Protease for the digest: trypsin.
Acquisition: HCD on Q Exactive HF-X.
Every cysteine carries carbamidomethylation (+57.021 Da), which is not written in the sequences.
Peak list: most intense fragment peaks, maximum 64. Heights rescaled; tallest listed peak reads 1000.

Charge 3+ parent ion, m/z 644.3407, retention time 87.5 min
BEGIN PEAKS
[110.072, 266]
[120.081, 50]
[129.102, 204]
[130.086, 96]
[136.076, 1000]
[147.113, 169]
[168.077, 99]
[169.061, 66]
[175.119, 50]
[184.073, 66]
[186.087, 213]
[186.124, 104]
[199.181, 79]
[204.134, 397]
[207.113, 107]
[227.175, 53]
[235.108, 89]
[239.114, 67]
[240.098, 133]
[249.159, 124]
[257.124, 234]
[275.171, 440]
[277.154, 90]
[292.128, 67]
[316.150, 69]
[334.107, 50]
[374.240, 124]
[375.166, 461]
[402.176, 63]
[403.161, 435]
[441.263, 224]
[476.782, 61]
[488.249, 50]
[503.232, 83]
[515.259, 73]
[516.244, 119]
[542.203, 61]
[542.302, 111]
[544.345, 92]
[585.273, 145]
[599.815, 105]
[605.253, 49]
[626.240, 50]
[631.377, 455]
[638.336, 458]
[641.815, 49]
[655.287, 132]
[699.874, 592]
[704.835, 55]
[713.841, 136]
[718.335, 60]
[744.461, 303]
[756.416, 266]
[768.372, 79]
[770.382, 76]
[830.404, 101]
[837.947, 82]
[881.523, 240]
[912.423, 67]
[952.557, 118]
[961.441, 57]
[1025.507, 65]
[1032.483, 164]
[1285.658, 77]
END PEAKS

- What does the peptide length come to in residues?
  A total of 19 residues.

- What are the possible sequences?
  QGAYLLSDMAHISGLVAGK
Conf.: 99%

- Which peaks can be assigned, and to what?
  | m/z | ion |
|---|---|
| 136.076 | imm Y |
| 699.874 | y14^2 |
| 638.336 | prec-H2O^3 |
| 631.377 | y7 |
| 275.171 | y3 |
| 403.161 | b4-NH3 |
| 204.134 | y2 |
| 744.461 | y8 |
| 756.416 | y15^2 |
| 110.072 | imm H |
| 881.523 | y9 |
| 257.124 | b3 |
| 441.263 | y9^2 |
| 186.087 | b2 |
| 129.102 | y1-H2O |
| 147.113 | y1 |
| 1032.483 | b10-H2O |
| 585.273 | b11-H2O^2 |
| 713.841 | b14-H2O^2 |
| 240.098 | b3-NH3 |
| 374.240 | y4 |
| 249.159 | int(YL-CO) |
| 516.244 | b5-NH3 |
| 952.557 | y10 |
| 542.302 | y11^2 |
| 207.113 | int(AY-CO) |
| 599.815 | y12^2 |
| 186.124 | y2-H2O |
| 830.404 | b8-H2O |
| 168.077 | b2-H2O |
| 130.086 | y1-NH3 |
| 544.345 | y6 |
| 277.154 | int(YL) |
| 235.108 | int(AY) |
| 837.947 | y16^2 |
| 199.181 | int(LL-CO) |
| 1285.658 | y13 |
| 770.382 | b15-H2O^2 |
| 515.259 | b5-H2O |
| 316.150 | int(LSD) |
| 292.128 | int(GAY) |
| 239.114 | b3-H2O |
| 169.061 | b2-NH3 |
| 402.176 | b4-H2O |
| 476.782 | y10^2 |
| 961.441 | b9-H2O |
| 227.175 | int(LL) |
| 334.107 | int(SDM) |
| 641.815 | b12-H2O^2 |

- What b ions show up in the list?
  b2 and b3.

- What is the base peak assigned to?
  That peak, m/z 136.076, is imm Y: the immonium ion of tyrosine.